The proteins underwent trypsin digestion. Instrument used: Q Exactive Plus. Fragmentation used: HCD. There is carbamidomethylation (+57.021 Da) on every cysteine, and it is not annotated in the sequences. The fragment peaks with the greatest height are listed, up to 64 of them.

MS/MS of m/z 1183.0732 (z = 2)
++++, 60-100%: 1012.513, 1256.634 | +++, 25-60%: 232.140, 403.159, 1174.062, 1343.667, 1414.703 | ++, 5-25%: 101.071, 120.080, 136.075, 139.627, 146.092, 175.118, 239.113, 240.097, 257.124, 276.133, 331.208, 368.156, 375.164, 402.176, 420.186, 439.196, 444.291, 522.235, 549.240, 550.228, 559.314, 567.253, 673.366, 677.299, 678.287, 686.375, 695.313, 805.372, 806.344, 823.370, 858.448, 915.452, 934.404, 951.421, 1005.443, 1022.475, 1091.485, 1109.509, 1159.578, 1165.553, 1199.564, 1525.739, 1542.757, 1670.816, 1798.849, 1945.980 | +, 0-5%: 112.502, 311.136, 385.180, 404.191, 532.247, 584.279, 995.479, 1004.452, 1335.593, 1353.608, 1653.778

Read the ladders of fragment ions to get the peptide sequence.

The precursor sits at m/z 1183.0732 with charge 2+, so the neutral mass is 2364.132 Da.

y series, read from the C-terminus, starting from water plus a proton (19.018):
y1 175.118: +156.100 = R
y2 232.140: +57.022 = G
y3 331.208: +99.068 = V
y4 444.291: +113.083 = L/I
y5 559.314: +115.023 = D
y6 673.366: +114.052 = N
y8 858.448: +185.082 = a gap, perhaps A + N, or G + Q
y9 915.452: +57.004 = G
y10 1012.513: +97.061 = P
y11 1159.578: +147.065 = F
y12 1256.634: +97.056 = P
y13 1343.667: +87.033 = S
y14 1414.703: +71.036 = A
y15 1542.757: +128.054 = Q
y16 1670.816: +128.059 = Q
From: last y ion; to: whole peptide (MH+); difference: 694.32 = a gap (residues unknown)

The b series goes from the N-terminus, and its starting value is a proton (1.007):
b2 257.124: +256.117 = a mass that would fit Q + Q
b3 420.186: +163.062 = Y
b4 567.253: +147.067 = F
b5 695.313: +128.060 = Q
b6 823.370: +128.057 = Q
b7 951.421: +128.051 = Q
b8 1022.475: +71.054 = A
b9 1109.509: +87.034 = S

Sequence with mass gaps: {256.117}YFQQQASPFPG{185.082}NDLVGR. I and L are not distinguished.

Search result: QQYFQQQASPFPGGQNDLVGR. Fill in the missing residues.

QQ weighs 256.117, for the gap of 256.117.
GQ weighs 185.080, for the gap of 185.082.
Calculated mass 2364.125 Da; observed 2364.132 Da.

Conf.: confident
Assignments:
101.071	a1
120.080	F immonium
136.075	Y immonium
175.118	y1
232.140	y2
239.113	b2-H2O
240.097	b2-NH3
257.124	b2
276.133	int. FQ
311.136	int. YF
331.208	y3
385.180	int. QQQ
402.176	b3-H2O
403.159	b3-NH3
404.191	int. FQQ
420.186	b3
439.196	int. QYF
444.291	y4
532.247	int. FQQQ
549.240	b4-H2O
550.228	b4-NH3
559.314	y5
567.253	b4
584.279	int. PFPGGQ
673.366	y6
677.299	b5-H2O
678.287	b5-NH3
695.313	b5
806.344	b6-NH3
823.370	b6
858.448	y8
915.452	y9
934.404	b7-NH3
951.421	b7
995.479	y10-NH3
1004.452	b8-H2O
1005.443	b8-NH3
1012.513	y10
1022.475	b8
1091.485	b9-H2O
1109.509	b9
1159.578	y11
1174.062	parent-H2O 2+
1256.634	y12
1335.593	b11-H2O
1343.667	y13
1353.608	b11
1414.703	y14
1525.739	y15-NH3
1542.757	y15
1653.778	y16-NH3
1670.816	y16